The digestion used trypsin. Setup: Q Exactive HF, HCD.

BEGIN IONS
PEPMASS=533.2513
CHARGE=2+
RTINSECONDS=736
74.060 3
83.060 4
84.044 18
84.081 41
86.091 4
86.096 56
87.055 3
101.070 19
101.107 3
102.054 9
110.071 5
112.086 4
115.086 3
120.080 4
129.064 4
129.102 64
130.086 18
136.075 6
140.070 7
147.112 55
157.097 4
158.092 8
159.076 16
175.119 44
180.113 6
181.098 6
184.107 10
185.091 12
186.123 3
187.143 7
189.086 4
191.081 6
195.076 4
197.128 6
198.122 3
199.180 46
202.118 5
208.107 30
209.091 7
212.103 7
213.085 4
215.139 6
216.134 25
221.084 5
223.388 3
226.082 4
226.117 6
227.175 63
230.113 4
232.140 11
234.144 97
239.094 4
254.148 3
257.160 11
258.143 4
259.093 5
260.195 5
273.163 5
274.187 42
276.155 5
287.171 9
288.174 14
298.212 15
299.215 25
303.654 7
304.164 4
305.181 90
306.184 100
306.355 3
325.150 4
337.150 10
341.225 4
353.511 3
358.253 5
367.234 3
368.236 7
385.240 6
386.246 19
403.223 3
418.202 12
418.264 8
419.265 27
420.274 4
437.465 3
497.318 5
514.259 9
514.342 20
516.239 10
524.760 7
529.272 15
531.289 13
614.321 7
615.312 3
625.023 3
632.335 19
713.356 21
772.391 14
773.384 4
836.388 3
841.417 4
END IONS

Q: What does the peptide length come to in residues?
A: It has 9 residues.

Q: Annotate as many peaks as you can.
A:
- y1, 175.12
- y2, 304.16
- y3, 418.20
- y4, 531.29
- y5, 632.34
- y7, 836.39
- b2, 230.11
- y1-NH3, 158.09
- y4-NH3, 514.26
- y5-H2O, 614.32
- y5-NH3, 615.31
- y7-CH4SO, 772.39
- b2-H2O, 212.10
- b2-NH3, 213.09
- a1, 101.07
- a2, 202.12
- imm. T, 74.06
- imm. E-H2O, 84.04
- imm. L/I, 86.10
- imm. N, 87.06
- imm. E, 102.05
- imm. R-NH3, 112.09

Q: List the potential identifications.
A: QTGM(+15.99)TLNER
Estimated confidence: 99%

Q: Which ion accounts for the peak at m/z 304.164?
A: The ion y2 accounts for m/z 304.164: the last 2 residues (ER), charge 1+.

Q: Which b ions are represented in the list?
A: b2.

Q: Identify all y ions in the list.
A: y1, y2, y3, y4, y5 and y7.

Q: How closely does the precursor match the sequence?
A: From the calculated m/z, 533.2533, an error of -3.8 ppm follows.